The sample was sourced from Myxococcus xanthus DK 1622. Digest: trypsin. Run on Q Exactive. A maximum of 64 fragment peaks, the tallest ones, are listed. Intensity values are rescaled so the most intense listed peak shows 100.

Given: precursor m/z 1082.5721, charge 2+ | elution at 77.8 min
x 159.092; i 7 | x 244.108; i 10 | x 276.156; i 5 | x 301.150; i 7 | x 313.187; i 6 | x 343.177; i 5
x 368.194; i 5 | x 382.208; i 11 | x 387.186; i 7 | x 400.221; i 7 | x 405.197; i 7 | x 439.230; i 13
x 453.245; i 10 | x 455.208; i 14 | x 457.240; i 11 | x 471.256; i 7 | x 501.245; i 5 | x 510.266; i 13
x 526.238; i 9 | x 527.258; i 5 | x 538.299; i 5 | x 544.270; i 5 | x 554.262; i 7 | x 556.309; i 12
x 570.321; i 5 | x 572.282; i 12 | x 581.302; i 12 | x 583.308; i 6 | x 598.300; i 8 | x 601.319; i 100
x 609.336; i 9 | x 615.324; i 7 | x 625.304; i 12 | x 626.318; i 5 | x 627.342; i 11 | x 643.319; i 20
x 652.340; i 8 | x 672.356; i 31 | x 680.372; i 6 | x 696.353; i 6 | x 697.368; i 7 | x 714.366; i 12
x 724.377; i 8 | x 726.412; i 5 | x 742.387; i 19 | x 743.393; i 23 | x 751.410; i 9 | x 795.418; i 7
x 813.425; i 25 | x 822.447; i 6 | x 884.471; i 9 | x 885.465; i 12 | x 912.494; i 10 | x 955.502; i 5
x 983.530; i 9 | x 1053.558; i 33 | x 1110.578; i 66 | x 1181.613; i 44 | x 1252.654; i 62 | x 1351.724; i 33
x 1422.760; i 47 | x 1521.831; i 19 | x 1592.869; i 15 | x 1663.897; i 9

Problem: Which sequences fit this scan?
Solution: WGVSAAAVAVAAGPAAAAAPVEEK
Confidence: highly likely, 95%

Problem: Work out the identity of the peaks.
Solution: y2 (276.156), y3 (405.197), y5 (601.319), y6 (672.356), y7 (743.393), y9 (885.465), y11 (1053.558), y12 (1110.578), y13 (1181.613), y14 (1252.654), y15 (1351.724), y16 (1422.760), y17 (1521.831), y18 (1592.869), y19 (1663.897), b2 (244.108), b3 (343.177), b5 (501.245), b6 (572.282), b7 (643.319), b8 (742.387), b9 (813.425), b10 (912.494), b11 (983.530), y3-H2O (387.186), y5-H2O (583.308), b7-H2O (625.304), b8-H2O (724.377), b9-H2O (795.418), a7 (615.324), internal SAAA (301.150), internal AAAV (313.187), internal PAAAA (382.208), internal PAAAAA (453.245), Imm-W (159.092)